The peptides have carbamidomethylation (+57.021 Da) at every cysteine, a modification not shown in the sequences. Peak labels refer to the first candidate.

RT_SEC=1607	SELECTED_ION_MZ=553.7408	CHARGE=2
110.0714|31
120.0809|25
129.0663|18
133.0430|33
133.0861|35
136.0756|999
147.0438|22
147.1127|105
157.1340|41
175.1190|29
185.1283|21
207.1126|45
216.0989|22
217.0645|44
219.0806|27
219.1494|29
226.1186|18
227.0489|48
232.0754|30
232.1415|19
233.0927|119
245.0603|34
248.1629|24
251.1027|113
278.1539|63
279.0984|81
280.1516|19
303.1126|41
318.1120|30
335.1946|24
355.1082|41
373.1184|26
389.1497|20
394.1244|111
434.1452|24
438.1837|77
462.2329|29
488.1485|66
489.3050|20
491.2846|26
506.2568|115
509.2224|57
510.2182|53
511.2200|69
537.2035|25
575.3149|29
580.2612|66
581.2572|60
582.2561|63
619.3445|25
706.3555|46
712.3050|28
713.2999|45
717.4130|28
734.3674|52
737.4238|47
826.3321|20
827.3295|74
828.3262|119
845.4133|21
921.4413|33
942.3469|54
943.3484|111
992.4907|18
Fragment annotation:
mz,ion
133.0430,a1
147.1127,y1
248.1629,y2
335.1946,y3
355.1082,b3-H2O
373.1184,b3
488.1485,b4
506.2568,y5
619.3445,y6
734.3674,y7
845.4133,y8
942.3469,b9-H2O
943.3484,b9-NH3
Peptide: CTQ(-17.03)DLGNSTK (less likely)
Measured neutral mass: 1105.467 Da

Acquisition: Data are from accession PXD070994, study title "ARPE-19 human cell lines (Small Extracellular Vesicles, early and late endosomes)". Source species: Homo sapiens. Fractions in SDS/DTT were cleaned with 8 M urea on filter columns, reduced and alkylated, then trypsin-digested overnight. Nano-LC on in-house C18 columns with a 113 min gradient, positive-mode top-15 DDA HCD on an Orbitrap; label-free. Sample details: strain: ARPE-19; material: small extracellular vesicles. The proteins had been digested by trypsin. The experiment used Q Exactive HF as its mass spectrometer.